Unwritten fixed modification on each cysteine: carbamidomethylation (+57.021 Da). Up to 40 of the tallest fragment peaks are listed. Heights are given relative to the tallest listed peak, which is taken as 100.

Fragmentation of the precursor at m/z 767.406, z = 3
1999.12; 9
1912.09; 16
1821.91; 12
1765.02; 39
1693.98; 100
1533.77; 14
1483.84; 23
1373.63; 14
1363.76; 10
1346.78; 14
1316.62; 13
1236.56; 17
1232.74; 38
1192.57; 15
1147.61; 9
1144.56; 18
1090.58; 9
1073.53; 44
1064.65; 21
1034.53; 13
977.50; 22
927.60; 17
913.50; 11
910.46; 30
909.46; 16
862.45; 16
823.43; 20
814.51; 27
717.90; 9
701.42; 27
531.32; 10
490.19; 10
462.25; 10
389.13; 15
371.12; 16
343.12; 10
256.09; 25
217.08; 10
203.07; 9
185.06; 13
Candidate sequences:
1) DSAS(fo)FAPLHNPAHLIGIAEALK 90%
Molecular formula: C104H162N28O31
Calculated mass: 2299.1961 Da
Backbone bonds with an ion: 12 of 21
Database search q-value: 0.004
Source protein: Acetate kinase (ackA, A0ABD0BSG2)
Residues: 115-136
Protein's organism: Enterobacter cloacae
Order not shown by the fragments: D1-S2, A3-S4, P7-L8, P11-A12, G16-I17, A18-K22
Ions assigned: 185.06 = b2-H2O, 203.07 = b2, 256.09 = b3-H2O, 371.12 = b4-H2O, 389.13 = b4, 462.25 = internal-PLHN, 531.32 = y5, 701.42 = y7, 814.51 = y8, 927.60 = y9, 1064.65 = y10, 1232.74 = y12, 1236.56 = b12, 1346.78 = y13, 1373.63 = b13, 1483.84 = y14, 1693.98 = y16, 1765.02 = y17, 1912.09 = y18

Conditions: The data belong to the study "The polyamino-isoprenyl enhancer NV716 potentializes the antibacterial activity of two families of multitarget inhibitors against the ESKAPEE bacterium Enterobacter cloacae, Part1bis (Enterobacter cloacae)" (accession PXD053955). The sample material stems from Enterobacter cloacae. The study tests whether the membrane-permeabilizing enhancer NV716 lets oxadiazolone (OX) and cyclipostin/cyclophostin (CyC) inhibitors act on Enterobacter cloacae. It identifies their protein targets by click-chemistry activity-based protein profiling. Cultures were treated with alkyne probes iBPyneOX or CyC32yne plus NV716, or DMSO plus NV716 as the control. Biotin-clicked proteins were enriched on streptavidin and compared by label-free quantification. Experimental condition: strain: ATCC 23355; material: cell lysate; extract: streptavidin enrichment of click-labelled proteins. Cleavage enzyme: trypsin. MS used: Q Exactive Plus. Multiply charged fragments may be listed at their singly charged m/z, since the data were charge-deconvoluted.